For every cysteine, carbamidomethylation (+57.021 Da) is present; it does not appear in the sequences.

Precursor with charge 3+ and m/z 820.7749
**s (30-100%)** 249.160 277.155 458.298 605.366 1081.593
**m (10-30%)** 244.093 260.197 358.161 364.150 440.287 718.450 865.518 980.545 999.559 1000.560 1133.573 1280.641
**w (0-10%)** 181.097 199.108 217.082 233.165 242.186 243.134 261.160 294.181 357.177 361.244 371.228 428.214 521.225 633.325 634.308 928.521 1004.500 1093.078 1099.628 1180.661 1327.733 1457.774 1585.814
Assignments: y2 260.197 | y3 361.244 | y4 458.298 | y5 605.366 | y6 718.450 | y7 865.518 | y8 980.545 | y9 1081.593 | y10 1180.661 | y11 1327.733 | y13 1585.814 | b2 277.155 | b5 634.308 | b9 1133.573 | b10 1280.641 | y2-H2O 242.186 | y4-H2O 440.287 | y5-H2O(2+) 294.181 | a2 249.160 | internal PT-H2O 181.097 | internal PT 199.108 | internal TD 217.082 | internal FI-CO 233.165 | internal IE 243.134 | internal FI 261.160 | internal IED 358.161 | internal TDF 364.150 | internal LKE 371.228 | internal YIED 521.225
Best candidate: IYIEDLKEEFVTDFIFPTLK (0.99)
Elemental formula: C119H178N22O34
Monoisotopic mass: 2459.2876 Da
Bond coverage: 13 of 19
Organism: Acetivibrio thermocellus
Order not fixed by the main ion series: I1-Y2, I3-D5, L6-K7, L19-K20

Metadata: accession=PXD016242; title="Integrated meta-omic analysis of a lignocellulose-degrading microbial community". Sample details: organism: SEM1b microbial consortium (Ruminiclostridium thermocellum, Coprothermobacter proteolyticus, Methanothermobacter thermautotrophicus and others); material: cells from culture; medium: spruce cellulose medium; time: 23 h. Protease: trypsin. Mass spectrometer: Q Exactive. Fragmentation method: HCD.